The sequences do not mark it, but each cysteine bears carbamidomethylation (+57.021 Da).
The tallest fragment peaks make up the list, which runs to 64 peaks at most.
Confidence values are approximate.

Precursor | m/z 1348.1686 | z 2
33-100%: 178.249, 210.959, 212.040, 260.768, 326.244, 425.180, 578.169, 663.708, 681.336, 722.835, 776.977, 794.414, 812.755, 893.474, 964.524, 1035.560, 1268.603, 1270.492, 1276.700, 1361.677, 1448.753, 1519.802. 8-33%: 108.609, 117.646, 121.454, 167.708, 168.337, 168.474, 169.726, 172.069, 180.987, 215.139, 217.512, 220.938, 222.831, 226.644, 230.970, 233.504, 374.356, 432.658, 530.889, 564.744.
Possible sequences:
* TISFQPEGTNTAGDLGAAAVLTYQNR: highly likely
Elemental formula: C116H183N33O41
Calculated monoisotopic mass: 2694.3249 Da
Cleavages seen: 9 of 25
Peptide ends: one end was not made by the enzyme
Residues whose order the peaks leave open: T1-I2, S3-T11, G13-D14, L15-A17, T22-R26
Fragment annotation: y5 (681.336) | y6 (794.414) | y7 (893.474) | y8 (964.524) | y9 (1035.560) | y12 (1276.700) | y14 (1448.753) | y15 (1519.802) | b2 (215.139)

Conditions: Sample organism: Prevotella intermedia ATCC 25611 = DSM 20706. Experimental condition: strain: ATCC 25611. The proteins underwent trypsin digestion. Spectrometer: Orbitrap Fusion Lumos.